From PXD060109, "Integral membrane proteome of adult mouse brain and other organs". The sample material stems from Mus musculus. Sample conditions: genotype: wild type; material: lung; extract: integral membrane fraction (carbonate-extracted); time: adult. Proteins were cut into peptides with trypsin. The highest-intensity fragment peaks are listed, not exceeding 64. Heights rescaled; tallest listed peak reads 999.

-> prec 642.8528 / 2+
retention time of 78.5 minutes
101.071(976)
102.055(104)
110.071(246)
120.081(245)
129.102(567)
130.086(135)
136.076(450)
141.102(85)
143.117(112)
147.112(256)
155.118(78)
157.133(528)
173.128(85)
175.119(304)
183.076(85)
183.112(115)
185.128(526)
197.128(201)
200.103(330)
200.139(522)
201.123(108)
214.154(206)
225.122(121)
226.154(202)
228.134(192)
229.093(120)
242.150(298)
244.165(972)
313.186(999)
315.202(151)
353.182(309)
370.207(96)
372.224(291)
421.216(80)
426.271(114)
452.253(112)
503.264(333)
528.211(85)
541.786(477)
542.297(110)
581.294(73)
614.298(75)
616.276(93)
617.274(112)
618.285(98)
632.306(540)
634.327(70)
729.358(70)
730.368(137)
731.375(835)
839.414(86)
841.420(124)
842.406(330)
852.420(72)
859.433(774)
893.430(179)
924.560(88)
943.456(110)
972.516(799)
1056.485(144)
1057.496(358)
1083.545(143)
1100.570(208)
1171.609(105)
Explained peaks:
ion	m/z
immonium Q	101.071
immonium E	102.055
y1-H2O	129.102
y1-NH3	130.086
y1	147.112
a2	157.133
b2	185.128
int(AQ)	200.103
int(QV-CO)	200.139
int(QL-CO)	214.154
y2-H2O	226.154
int(QV)	228.134
int(QL)	242.150
y2	244.165
b3	313.186
y3	315.202
int(QLQ)	370.207
y4	372.224
y8-H2O^2	421.216
b4	426.271
y5	503.264
y10-H2O^2	541.786
y6-H2O	614.298
y6	632.306
y7	731.375
y8-H2O	841.420
y8-NH3	842.406
y8	859.433
y9	972.516
y10-NH3	1083.545
y10	1100.570
y11	1171.609
Peptide call: LAQLQVEMGAPK, 99%
Modified residues: none | Precursor error: +0.2 ppm | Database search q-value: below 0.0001 | Source protein: Kell blood group glycoprotein homolog (Kel, Q9EQF2) | Observed mass: 1283.691 Da | Order not fixed by the main ion series: none